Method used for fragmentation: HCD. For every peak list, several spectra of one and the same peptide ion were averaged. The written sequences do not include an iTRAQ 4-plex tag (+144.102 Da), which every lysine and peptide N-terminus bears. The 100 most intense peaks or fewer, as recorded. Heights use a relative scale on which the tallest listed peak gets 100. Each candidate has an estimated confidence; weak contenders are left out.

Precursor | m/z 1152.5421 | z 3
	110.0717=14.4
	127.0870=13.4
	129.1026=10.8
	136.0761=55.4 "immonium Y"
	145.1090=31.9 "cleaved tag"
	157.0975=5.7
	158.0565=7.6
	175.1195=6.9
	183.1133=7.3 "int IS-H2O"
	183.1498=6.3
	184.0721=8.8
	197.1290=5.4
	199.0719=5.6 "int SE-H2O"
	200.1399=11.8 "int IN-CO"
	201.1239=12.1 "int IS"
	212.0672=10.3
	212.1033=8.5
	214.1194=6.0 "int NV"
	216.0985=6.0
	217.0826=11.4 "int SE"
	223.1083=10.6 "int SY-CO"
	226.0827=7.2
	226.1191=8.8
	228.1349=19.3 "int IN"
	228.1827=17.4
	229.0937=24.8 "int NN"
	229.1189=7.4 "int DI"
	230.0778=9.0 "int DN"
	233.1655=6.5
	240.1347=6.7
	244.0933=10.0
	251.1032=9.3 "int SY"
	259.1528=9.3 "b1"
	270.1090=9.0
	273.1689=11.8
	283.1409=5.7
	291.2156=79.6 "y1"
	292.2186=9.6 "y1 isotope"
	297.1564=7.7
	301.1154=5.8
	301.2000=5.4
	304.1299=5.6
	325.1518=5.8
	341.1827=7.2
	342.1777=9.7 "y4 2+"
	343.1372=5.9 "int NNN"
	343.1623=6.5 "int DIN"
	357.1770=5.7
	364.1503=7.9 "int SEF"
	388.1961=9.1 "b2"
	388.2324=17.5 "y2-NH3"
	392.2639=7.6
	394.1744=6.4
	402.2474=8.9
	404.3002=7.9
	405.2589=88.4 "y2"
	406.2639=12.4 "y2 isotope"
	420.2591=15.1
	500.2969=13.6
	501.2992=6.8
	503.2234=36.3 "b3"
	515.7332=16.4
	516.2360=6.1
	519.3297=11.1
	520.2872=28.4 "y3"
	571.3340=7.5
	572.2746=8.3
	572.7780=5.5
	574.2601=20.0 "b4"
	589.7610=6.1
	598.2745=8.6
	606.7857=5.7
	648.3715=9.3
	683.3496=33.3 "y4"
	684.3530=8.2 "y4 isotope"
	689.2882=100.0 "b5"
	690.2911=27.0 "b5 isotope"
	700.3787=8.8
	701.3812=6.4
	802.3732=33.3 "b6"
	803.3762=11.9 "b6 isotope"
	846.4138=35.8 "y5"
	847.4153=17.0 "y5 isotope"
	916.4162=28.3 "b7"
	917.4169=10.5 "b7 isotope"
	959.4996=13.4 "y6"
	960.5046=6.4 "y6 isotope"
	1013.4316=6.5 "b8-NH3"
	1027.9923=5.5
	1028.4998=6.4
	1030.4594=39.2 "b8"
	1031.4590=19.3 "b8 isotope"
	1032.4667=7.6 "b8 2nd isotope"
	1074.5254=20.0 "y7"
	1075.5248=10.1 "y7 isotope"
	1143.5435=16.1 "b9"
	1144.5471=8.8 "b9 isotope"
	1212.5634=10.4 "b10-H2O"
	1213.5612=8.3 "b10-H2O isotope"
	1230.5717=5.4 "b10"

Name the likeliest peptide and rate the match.
1. NEDADINNISYASEFLNNNVDIYYDNK, 99%

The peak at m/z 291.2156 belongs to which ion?
The peak at m/z 291.2156 is y1: the last residue (K), charge 1+.

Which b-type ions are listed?
b1, b2, b3, b4, b5, b6, b7, b8, b9 and b10.